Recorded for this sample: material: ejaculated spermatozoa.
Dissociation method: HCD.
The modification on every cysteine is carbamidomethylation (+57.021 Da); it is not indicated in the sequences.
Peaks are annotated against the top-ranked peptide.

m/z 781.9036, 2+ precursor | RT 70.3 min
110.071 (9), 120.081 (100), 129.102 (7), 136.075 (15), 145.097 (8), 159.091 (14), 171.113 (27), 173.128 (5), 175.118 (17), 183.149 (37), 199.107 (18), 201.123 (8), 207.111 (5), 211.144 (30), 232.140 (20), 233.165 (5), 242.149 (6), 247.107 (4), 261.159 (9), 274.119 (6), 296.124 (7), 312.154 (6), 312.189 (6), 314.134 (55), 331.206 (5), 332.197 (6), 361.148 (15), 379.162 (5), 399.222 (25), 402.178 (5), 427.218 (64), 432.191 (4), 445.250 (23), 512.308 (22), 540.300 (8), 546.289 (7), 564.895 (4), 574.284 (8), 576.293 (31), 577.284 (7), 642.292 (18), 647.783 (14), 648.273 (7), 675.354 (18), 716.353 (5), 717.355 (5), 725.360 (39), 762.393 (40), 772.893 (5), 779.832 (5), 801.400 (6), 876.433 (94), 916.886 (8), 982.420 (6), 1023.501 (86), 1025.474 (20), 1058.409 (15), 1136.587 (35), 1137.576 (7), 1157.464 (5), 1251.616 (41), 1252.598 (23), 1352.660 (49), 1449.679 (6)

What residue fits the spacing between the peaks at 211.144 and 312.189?
The two peaks differ by 101.045; this matches threonine (T), residue mass 101.048.

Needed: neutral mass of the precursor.
The calculation (m/z − 1.00728) × 2 returns 1561.793 Da.

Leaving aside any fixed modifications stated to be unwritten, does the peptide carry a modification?
No, none.

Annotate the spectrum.
  175.12 y1
  232.14 y2
  331.21 y3
  445.25 y4
  576.29 y5
  675.35 y6
  762.39 y7
  876.43 y8
  1023.50 y9
  1136.59 y10
  1251.62 y11
  1352.66 y12
  725.36 y13 2+
  211.14 b2
  312.19 b3
  427.22 b4
  540.30 b5
  716.35 y13-H2O 2+
  183.15 a2
  399.22 a4
  512.31 a5
  772.89 precursor-H2O 2+
  171.11 internal PT-CO
  199.11 internal PT
  233.17 internal LF-CO
  261.16 internal LF
  296.12 internal PTD-H2O
  314.13 internal PTD
  402.18 internal MNVG
  432.19 internal NSVM
  574.28 internal PTDLF
  120.08 imm F

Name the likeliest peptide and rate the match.
LPTDLFNSVMNVGR
Posterior probability: 99%
Lower-ranked matches: none close

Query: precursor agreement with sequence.
Calculated m/z 781.9034 implies an error of +0.2 ppm.

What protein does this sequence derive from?
Ropporin-1A (ROPN1, Q9HAT0), residues 99 to 112 (shared; other genes: 1).